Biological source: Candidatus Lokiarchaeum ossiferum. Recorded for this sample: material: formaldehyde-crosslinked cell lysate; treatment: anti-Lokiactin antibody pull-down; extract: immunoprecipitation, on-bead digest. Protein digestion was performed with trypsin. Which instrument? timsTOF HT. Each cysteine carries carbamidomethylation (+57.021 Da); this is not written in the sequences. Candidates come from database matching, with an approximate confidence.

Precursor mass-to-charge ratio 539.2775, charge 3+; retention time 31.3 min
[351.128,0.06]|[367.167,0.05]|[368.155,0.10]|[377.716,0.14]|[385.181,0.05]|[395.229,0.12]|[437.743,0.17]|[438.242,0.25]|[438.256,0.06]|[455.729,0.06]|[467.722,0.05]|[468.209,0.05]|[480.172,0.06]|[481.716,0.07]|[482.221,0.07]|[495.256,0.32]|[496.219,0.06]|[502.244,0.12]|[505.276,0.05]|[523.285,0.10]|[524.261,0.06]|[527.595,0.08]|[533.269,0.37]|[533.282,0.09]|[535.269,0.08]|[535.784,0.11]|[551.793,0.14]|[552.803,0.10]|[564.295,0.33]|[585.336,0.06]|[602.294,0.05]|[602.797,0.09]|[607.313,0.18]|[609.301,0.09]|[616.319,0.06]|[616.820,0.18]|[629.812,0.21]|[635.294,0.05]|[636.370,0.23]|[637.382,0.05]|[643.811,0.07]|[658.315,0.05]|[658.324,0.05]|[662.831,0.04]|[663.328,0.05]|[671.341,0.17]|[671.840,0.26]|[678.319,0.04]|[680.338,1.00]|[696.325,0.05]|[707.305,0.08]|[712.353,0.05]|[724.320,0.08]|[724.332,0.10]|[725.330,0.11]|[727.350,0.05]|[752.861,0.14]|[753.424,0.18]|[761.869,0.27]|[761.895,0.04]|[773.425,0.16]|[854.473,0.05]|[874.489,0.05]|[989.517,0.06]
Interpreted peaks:
  367.167 b3-H2O
  368.155 b3-NH3
  385.181 b3
  395.229 y3
  437.743 y7^2
  481.716 b8-H2O^2
  482.221 b8-NH3^2
  495.256 y8^2
  496.219 b4-H2O
  505.276 y4-H2O
  523.285 y4
  533.269 p-H2O^3
  551.793 y9^2
  602.294 b10-H2O^2
  607.313 y10-H2O^2
  609.301 b5-H2O
  616.319 y10^2
  636.370 y5
  671.341 y11-H2O^2
  671.840 y11-NH3^2
  680.338 y11^2
  724.332 b6-H2O
  773.425 y6
  874.489 y7
  989.517 y8
Suggested sequence: QQQEIDTHIQTFK 0.99
Mods: none
Molecular formula: C70H110N20O24
Calculated monoisotopic mass: 1614.8002 Da
Backbone bonds with an ion: 9 of 12
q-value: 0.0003
Species: Candidatus Lokiarchaeum
Measured neutral mass: 1614.811 Da